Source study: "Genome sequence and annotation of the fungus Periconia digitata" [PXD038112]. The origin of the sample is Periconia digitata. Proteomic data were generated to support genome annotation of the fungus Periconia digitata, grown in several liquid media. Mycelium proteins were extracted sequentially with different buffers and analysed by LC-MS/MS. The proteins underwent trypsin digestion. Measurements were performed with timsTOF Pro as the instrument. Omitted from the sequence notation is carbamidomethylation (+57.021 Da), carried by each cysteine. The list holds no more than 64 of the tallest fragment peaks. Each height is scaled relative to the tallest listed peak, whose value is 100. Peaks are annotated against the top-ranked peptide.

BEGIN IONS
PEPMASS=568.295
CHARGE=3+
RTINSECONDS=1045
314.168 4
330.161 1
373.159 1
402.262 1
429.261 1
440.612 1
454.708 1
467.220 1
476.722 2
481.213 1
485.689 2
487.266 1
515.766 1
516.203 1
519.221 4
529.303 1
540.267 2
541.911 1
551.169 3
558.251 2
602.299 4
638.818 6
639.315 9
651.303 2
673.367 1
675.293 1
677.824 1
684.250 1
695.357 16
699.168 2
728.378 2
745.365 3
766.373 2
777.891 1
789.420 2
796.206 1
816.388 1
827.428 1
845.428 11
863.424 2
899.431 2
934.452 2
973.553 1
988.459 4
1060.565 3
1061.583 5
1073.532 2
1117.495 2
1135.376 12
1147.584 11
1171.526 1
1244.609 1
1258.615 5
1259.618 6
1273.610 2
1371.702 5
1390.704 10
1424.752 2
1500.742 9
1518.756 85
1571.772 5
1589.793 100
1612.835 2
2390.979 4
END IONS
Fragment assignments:
- y16, 1589.793
- y15, 1518.756
- y14++, 695.357
- y9, 845.428
- y12, 1147.584
- y13++ 13C, 639.315
- y15-H2O, 1500.742
- y13++, 638.818
- y13-NH3, 1259.618
- y16-H2O, 1571.772
- y13-H2O, 1258.615
- y14-H2O, 1371.702
- b3, 314.168
- y11, 1060.565
- b13++, 651.303
- y4, 402.262
- y9-H2O, 827.428
- internal LES, 330.161
- y10++, 487.266
Ranking:
- IAELESSKGDAAELAAK [0.99]
Monoisotopic mass: 1701.8785 Da
Matched intensity: 73%
Bond coverage: 9 of 16
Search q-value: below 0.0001